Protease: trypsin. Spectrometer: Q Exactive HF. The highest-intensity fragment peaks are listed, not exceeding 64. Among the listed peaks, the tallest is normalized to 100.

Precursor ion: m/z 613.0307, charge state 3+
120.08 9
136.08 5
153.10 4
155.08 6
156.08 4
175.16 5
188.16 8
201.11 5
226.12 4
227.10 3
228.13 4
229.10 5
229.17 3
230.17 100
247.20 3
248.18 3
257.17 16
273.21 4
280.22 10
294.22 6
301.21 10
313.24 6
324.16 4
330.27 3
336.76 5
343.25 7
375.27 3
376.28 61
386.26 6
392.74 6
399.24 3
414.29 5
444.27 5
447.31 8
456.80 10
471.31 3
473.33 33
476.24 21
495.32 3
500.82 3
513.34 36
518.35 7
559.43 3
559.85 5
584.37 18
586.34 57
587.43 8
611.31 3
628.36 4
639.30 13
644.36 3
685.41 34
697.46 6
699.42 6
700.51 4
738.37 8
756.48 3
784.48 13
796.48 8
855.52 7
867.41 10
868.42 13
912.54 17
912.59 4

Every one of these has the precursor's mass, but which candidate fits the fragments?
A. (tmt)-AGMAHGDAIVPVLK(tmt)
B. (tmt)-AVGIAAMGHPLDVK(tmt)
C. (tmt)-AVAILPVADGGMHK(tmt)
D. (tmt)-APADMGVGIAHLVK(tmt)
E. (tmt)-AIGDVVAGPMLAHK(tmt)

E, i.e. (tmt)-AIGDVVAGPMLAHK(tmt).

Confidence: 0.99
Assigned peaks: 230.17: tag ion, 376.28: y1, 586.34: b4, 513.34: y2, 685.41: b5, 584.37: y3, 912.54: b8, 257.17: y2(2+), 784.48: b6, 301.21: b1, 855.52: b7, 697.46: y4, 155.08: int. GP, 201.11: int. PM-CO, 229.10: int. PM, 414.29: b2, 226.12: int. AGP, 228.13: int. VAG, 273.21: a1, 471.31: b3, 756.48: a6, 495.32: y2-H2O